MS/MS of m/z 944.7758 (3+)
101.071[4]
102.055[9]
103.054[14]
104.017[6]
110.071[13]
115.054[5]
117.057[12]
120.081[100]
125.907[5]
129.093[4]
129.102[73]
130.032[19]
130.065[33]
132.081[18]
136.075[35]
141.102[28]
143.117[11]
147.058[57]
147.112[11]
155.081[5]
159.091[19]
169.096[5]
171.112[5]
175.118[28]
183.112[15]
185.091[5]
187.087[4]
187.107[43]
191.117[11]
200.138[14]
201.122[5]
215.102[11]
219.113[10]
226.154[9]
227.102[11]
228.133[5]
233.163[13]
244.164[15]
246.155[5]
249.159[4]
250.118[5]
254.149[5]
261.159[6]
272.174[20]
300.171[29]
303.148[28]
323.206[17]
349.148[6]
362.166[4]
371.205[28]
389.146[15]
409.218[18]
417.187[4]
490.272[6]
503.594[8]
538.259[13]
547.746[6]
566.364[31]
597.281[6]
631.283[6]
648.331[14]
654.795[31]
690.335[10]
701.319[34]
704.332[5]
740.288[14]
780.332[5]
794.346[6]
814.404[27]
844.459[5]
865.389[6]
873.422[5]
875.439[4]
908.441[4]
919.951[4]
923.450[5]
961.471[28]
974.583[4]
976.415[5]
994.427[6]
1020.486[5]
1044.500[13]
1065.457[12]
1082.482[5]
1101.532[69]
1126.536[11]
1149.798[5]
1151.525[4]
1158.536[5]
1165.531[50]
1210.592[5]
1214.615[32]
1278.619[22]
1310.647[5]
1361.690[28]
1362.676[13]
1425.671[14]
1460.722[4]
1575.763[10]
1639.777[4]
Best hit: DVC[Propionamide]KNYAEAKDVFLGM[Oxidation]FLYEYAR, 0.90
Modifications: propionamide on C3 and oxidation on M16
Elemental formula: C129H190N30O38S2
Explained intensity: 52%
Cleavages seen: 20 of 22
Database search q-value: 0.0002
Measured neutral mass: 2831.306 Da
Stretches of unproven order: D1-V2, G15-M16
Peak identities:
imm(E)	102.055
imm(F)	120.081
imm(Y)	136.075
LG-CO internal	143.117
LG internal	171.112
y1+	175.118
a2+	187.107
AK internal	200.138
b2+	215.102
FL-CO internal	233.163
y2+	246.155
b4-H2O++	250.118
FL internal	261.159
C[Propionamide]K internal	303.148
NYA internal	349.148
DVF internal	362.166
b3+	389.146
y3+	409.218
C[Propionamide]KN internal	417.187
y4+	538.259
b10++	597.281
b5+	631.283
b11++	654.795
y5+	701.319
b12++	704.332
b6+	794.346
y6+	814.404
b7+	865.389
y14-H2O++	875.439
y15++	919.951
p-CH4SO+++	923.450
y7+	961.471
b8-H2O+	976.415
b8+	994.427
b9+	1065.457
y18++	1101.532
y19++	1158.536
y9+	1165.531
y10-CH4SO+	1214.615
y10+	1278.619
y11-CH4SO+	1361.690
y11+	1425.671
y13+	1639.777

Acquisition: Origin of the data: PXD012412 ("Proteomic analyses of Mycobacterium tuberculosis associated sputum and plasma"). Species listed for the study: Mycobacterium tuberculosis and Homo sapiens. The sample: extract: FASP tryptic digest. Protein digestion was performed with trypsin. The mass spectrometer used was Q Exactive, with HCD as the fragmentation method.